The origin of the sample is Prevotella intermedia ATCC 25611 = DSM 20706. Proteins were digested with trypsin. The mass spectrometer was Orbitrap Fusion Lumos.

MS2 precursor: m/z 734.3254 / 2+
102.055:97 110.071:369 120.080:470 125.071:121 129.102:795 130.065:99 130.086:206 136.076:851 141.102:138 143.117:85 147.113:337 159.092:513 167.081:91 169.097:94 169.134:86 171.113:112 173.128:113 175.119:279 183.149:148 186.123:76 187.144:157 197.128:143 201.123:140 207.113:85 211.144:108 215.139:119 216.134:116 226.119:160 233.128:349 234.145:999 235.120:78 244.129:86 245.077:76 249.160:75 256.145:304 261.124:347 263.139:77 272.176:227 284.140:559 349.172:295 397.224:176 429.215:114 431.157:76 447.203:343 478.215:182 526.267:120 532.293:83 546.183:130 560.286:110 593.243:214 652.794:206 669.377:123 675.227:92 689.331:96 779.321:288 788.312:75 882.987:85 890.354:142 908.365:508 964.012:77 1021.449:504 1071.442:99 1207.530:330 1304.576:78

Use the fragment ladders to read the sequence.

The uncharged mass of the precursor at m/z 734.3254 (2+) is 1466.636 Da.

y fragments, read from the C-terminus, starting with one water and one proton (19.018):
y1 147.113: +128.095 = K
y2 234.145: +87.032 = S
y3 349.172: +115.027 = a gap consistent with D
y4 478.215: +129.043 = E
y5 593.243: +115.028 = D
y6 779.321: +186.078 = W
y7 908.365: +129.044 = E
y8 1021.449: +113.084 = L/I
y9 1207.530: +186.081 = W
y10 1304.576: +97.046 = P
From the last y ion up to MH+: 163.07 = Y

b series from the N-terminal end, starting value H+ (1.007):
b2 261.124: +260.117 = a gap that could be L/I + M(+15.99), or P + Y
b3 447.203: +186.079 = W
b4 560.286: +113.083 = L/I
b5 689.331: +129.045 = E

These singly charged ions give only part of the sequence: YPWLEWDE[115.027]SK. L is written for L/I.

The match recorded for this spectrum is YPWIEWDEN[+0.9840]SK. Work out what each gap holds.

115.027 = N[+0.9840] (calculated 115.027)
The peptide's calculated mass is 1466.635 Da.

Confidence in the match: 0.99
Peak annotations:
y2 234.145
imm(Y) 136.076
y1-H2O 129.102
internal-PW 284.140
imm(W) 159.092
y7 908.365
y8 1021.449
a2 233.128
b2 261.124
b3 447.203
y1 147.113
y9 1207.530
internal-PW-CO 256.145
y3 349.172
y6 779.321
y5 593.243
y10 2+ 652.794
y1-NH3 130.086
y4 478.215
internal-PWI 397.224
y7-H2O 890.354
internal-WDEN[+0.9840] 546.183
internal-PWIE 526.267
y2-H2O 216.134
internal-WIE 429.215
b4 560.286
imm(E) 102.055
b5 689.331
a4 532.293
y10 1304.576
internal-EWD 431.157
internal-DE 245.077